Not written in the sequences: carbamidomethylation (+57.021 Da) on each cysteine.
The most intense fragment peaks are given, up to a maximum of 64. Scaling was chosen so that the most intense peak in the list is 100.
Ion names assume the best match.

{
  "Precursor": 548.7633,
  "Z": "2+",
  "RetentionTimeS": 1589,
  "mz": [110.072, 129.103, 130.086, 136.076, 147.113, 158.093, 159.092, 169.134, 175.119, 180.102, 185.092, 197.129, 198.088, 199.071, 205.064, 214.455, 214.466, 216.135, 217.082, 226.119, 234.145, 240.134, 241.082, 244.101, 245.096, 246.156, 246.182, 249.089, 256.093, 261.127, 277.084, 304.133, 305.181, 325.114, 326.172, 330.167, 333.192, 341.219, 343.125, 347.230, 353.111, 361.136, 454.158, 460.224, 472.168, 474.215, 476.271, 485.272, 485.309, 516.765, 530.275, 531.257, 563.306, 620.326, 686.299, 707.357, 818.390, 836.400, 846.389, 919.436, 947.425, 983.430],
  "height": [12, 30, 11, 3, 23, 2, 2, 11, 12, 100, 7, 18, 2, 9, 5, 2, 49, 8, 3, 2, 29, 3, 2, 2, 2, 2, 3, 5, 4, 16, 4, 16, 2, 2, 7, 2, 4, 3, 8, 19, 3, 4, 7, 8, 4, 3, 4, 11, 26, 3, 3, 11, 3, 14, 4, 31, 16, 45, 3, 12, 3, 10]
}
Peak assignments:
147.11 y1 +K
234.15 y2 +S
347.23 y3 +L
476.27 y4 +E
563.31 y5 +S
620.33 y6 +G
707.36 y7 +S
836.40 y8 +E
983.43 y9 +M[Oxidation]
261.13 b2 +IM[Oxidation]
129.10 y1-H2O
130.09 y1-NH3
216.14 y2-H2O
818.39 y8-H2O
919.44 y9-CH4SO
197.13 b2-CH4SO
326.17 b3-CH4SO
686.30 b7-CH4SO
516.77 parent-CH4SO 2+
330.17 int SEL
361.14 int ESGS
Peptide candidates:
  IM[Oxidation]ESGSELSK: 99%
Modifications: oxidation on M2; Calculated monoisotopic mass: 1095.5118 Da; Intensity explained: 46%; Stretches of unproven order: none

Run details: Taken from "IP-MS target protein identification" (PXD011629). Experimental condition: material: SDS-PAGE gel band of immunoprecipitate; treatment: immunoprecipitation with monoclonal antibody; extract: antibody pull-down, in-gel digest. The protein sample was treated with trypsin for digestion. Dissociation method: HCD.